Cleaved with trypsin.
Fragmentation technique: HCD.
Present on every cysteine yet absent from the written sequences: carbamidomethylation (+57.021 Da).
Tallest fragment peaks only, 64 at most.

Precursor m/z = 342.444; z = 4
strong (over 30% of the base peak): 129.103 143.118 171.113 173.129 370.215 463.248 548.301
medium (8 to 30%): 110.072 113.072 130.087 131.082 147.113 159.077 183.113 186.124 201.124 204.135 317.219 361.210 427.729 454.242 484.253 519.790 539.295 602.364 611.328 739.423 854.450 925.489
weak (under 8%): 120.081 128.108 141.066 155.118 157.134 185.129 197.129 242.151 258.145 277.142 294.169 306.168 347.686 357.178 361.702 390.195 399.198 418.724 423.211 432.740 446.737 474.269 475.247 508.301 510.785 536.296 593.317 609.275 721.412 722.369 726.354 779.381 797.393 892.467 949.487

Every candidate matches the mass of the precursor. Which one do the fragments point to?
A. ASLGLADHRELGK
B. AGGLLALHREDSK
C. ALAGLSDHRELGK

The answer is ASLGLADHRELGK, option A. Matches among the b and y ions: 13 for A, 1 for B and 9 for C.

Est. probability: 0.99
Peaks accounted for: 147.113 y1, 204.135 y2, 317.219 y3, 602.364 y5, 739.423 y6, 370.215 y6^2, 854.450 y7, 427.729 y7^2, 925.489 y8, 463.248 y8^2, 519.790 y9^2, 548.301 y10^2, 159.077 b2, 129.103 y1-18, 130.087 y1-17, 186.124 y2-18, 721.412 y6-18, 361.210 y6-18^2, 361.702 y6-17^2, 418.724 y7-18^2, 454.242 y8-18^2, 510.785 y9-18^2, 539.295 y10-18^2, 141.066 b2-18, 131.082 a2, 143.118 internal-LG-28, 157.134 internal-LA-28, 171.113 internal-LG, 173.129 internal-SL-28, 183.113 internal-SL-18, 185.129 internal-LA, 201.124 internal-SL, 242.151 internal-GLA, 258.145 internal-SLG, 294.169 internal-HR, 357.178 internal-GLAD, 423.211 internal-HRE, 536.296 internal-HREL, 110.072 immonium H